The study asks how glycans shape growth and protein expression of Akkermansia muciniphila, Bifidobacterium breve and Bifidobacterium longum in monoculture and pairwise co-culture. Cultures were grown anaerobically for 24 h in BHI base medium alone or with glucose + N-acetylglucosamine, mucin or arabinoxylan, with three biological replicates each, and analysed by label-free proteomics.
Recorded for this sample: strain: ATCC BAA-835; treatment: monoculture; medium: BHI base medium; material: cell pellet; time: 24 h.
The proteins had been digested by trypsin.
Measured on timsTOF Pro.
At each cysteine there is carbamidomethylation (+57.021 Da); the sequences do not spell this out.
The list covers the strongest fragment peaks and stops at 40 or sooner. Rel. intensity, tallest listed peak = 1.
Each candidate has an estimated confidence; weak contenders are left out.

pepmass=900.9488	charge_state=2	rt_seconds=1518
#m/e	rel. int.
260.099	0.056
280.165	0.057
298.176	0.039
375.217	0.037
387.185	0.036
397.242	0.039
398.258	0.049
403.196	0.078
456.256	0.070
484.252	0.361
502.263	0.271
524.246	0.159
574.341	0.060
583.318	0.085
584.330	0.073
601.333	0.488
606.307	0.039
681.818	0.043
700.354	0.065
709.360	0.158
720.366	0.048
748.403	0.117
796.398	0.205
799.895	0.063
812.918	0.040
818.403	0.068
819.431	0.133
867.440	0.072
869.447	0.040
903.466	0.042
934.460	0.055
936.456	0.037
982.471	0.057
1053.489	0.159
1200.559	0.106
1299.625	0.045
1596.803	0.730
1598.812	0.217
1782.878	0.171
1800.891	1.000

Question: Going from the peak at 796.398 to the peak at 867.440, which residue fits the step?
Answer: Gap: 71.042 | Match: alanine (A) | Residue mass: 71.037

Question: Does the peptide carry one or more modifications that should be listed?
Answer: No, nothing to report.

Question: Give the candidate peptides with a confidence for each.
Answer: GFPTVVFADASGKPFGGF (secure)

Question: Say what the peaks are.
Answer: int. PTV-H2O 280.165 | int. PTV 298.176 | int. PTVV 397.242 | b4 403.196 | b5-H2O 484.252 | b5 502.263 | y5 524.246 | b6-H2O 583.318 | b6 601.333 | y7 709.360 | b7 748.403 | y8 796.398 | b17++ 818.403 | b8 819.431 | y9 867.440 | b9 934.460 | y10 982.471 | y11 1053.489 | y12 1200.559 | y13 1299.625 | y16 1596.803 | precursor 1800.891

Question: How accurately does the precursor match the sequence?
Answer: The calculated m/z equals 900.9514; accordingly, the error equals -2.9 ppm.

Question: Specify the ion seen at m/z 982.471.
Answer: The signal at m/z 982.471 is annotated y10: the last 10 residues (DASGKPFGGF), charge 1+.

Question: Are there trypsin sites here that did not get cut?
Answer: It has none.